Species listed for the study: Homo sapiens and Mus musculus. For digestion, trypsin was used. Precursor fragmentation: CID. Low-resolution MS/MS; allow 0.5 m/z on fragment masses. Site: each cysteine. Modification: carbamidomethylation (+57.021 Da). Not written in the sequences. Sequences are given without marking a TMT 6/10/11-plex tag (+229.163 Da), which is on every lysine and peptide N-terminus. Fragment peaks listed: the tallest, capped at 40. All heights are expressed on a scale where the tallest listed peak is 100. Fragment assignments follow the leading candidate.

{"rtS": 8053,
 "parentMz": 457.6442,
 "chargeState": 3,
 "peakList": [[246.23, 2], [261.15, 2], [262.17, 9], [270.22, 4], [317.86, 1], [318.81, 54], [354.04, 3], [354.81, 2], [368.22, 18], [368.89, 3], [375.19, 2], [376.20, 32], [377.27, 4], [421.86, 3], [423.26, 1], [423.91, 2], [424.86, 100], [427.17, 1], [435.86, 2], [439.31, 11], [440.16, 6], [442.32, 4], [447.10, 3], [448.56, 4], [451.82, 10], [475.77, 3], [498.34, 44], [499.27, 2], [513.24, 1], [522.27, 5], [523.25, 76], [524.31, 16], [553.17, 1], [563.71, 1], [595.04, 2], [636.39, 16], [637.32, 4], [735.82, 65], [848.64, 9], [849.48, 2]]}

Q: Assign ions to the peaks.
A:
* 376.20 = y1 +K
* 523.25 = y2 +F
* 262.17 = y2++
* 442.32 = b2 +VL
* 318.81 = b4++ +PP
* 848.64 = b6 +VI
* 424.86 = b6++
* 498.34 = b7++ +F
* 368.22 = y4++ or b5++
* 636.39 = y3 or b4
* 451.82 = precursor-H2O+++
* 377.27 = y1 M+1
* 524.31 = y2 M+1
* 849.48 = b6 M+1

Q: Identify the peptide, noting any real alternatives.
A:
- VLPPVIFK (near certain)

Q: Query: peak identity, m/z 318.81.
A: Ion b4++ is the peak at m/z 318.81: the first 4 residues (VLPP), charge 2+.